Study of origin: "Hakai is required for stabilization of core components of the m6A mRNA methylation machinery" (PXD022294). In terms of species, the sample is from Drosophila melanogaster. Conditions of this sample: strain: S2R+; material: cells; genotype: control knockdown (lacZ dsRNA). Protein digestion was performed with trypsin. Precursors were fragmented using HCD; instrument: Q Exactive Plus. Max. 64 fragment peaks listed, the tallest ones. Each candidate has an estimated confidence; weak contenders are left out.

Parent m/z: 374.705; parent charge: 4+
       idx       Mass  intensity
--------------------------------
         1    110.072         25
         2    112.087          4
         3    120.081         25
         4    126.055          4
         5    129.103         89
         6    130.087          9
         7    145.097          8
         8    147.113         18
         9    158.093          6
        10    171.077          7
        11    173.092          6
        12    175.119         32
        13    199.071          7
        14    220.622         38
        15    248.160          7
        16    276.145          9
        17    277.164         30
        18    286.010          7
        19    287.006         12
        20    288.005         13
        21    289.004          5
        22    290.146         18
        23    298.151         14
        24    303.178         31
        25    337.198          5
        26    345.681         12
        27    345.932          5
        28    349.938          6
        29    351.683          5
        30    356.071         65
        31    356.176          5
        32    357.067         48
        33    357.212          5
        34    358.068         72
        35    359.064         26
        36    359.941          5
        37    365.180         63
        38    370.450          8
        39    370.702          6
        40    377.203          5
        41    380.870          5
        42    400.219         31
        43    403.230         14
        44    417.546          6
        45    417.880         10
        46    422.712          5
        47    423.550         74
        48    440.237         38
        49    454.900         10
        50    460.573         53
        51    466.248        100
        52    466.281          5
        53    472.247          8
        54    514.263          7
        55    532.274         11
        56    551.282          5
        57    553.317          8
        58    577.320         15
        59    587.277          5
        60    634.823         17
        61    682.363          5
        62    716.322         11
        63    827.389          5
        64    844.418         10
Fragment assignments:
ion	m/z
y(1)	175.119
y(2)	303.178
y(3)	440.237
y(3)++	220.622
y(4)	553.317
y(4)++	277.164
y(5)	682.363
y(6)++	377.203
y(10)++	634.823
y(10)+++	423.550
y(11)+++	466.248
y(11)++++	349.938
b(3)	357.212
b(8)++	472.247
y(1)-NH3	158.093
precursor-NH3++++	370.450
immonium H	110.072
immonium R-NH3	112.087
precursor-NH3++++ iso1	370.702
Best match: VKERTEAELHQR, near certain
Molecular formula: C62H106N22O21
Calculated monoisotopic mass: 1494.7903 Da
Intensity explained: 37%
Cleavages seen: 9 of 11
Source protein: THO complex subunit 2 (tho2, E2QCS8)
Protein positions: 1416-1427
Species: Drosophila melanogaster
Precursor neutral mass: 1494.791 Da
Residues the ladder does not order: R4-E6